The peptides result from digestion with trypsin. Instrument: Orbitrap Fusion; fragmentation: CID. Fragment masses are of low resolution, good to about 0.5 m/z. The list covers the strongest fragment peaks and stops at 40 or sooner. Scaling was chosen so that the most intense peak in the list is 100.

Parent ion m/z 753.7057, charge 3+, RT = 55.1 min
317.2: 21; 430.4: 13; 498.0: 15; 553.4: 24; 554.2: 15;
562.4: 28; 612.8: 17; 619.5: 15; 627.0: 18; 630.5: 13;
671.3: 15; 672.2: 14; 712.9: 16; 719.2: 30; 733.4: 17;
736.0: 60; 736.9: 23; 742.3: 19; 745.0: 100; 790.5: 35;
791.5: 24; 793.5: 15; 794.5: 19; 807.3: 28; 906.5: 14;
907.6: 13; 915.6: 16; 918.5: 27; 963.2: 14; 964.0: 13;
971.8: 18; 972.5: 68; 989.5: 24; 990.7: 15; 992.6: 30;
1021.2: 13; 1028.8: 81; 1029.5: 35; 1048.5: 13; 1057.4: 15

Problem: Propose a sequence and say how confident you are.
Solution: {"AAVGDHDENITFAQC(+57.02)EAIIGK": "very high"}

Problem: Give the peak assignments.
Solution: y(3) at 317.2, y(4) at 430.4, b(11)-18^2 at 553.4, b(11)^2 at 562.4, y(11)^2 at 619.5, b(12)-18^2 at 627.0, y(6) at 630.5, b(13)^2 at 671.3, y(13)^2 at 733.4, y(7) at 790.5, b(17)-18^2 at 906.5, b(17)^2 at 915.6, y(8) at 918.5, y(9) at 989.5, y(9) M+1 at 990.7, b(19)^2 at 1028.8, b(20)^2 at 1057.4

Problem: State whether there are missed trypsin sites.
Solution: None were missed.